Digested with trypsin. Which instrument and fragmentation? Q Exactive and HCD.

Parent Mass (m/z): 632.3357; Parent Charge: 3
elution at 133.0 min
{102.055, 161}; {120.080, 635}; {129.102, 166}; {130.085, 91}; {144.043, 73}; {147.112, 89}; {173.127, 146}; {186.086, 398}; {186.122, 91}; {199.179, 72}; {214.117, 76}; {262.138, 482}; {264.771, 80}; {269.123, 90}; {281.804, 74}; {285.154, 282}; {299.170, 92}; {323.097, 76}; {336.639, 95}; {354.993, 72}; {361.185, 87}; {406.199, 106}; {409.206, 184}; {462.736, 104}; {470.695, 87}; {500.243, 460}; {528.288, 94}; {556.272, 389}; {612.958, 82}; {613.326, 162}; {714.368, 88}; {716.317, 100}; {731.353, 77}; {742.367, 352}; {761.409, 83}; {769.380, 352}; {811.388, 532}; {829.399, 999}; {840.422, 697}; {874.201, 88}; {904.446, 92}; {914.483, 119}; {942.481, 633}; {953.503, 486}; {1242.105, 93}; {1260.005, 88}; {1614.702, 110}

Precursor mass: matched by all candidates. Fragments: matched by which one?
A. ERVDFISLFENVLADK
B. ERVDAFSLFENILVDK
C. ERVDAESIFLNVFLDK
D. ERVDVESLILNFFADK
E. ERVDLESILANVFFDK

E. The matched b and y ions number 3 for A, 3 for B, 3 for C, 3 for D and 13 for E.

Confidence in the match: 0.99
Peaks accounted for: a1 at 102.055, imm. F at 120.080, y1-H2O at 129.102, y1-NH3 at 130.085, y1 at 147.112, int. AN at 186.086, int. NV-CO at 186.122, int. NV at 214.117, y2 at 262.138, b2-NH3 at 269.123, int. ANV at 285.154, int. LAN at 299.170, int. NVF at 361.185, b7-H2O++ at 406.199, y3 at 409.206, b8-H2O++ at 462.736, b4 at 500.243, b9++ at 528.288, y4 at 556.272, b5 at 613.326, b6 at 742.367, y6 at 769.380, b7-H2O at 811.388, b7 at 829.399, y7 at 840.422, a8 at 914.483, b8 at 942.481, y8 at 953.503